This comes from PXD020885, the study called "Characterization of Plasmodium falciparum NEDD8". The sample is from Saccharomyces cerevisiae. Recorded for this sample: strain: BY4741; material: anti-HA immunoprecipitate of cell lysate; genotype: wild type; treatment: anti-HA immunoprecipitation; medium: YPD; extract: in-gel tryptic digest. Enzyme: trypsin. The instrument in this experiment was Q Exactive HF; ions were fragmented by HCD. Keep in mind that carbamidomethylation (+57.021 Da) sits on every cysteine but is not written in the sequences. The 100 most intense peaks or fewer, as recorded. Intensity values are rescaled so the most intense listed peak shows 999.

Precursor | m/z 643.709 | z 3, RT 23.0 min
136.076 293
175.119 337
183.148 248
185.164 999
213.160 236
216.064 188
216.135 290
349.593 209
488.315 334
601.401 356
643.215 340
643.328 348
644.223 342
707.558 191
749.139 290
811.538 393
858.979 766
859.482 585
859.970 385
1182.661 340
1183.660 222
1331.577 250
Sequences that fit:
#1 LVSKYRPNCPIILVTR - 90%
Modified residues: only the fixed ones; Monoisotopic mass: 1928.1030 Da
Fragment matches:
136.076: immonium Y
175.119: y1
185.164: a2
213.160: b2
216.135: int SK
488.315: y4
601.401: y5
811.538: y7
858.979: y14 2+
859.482: y14 2+ isotope
1182.661: y10
1183.660: y10 isotope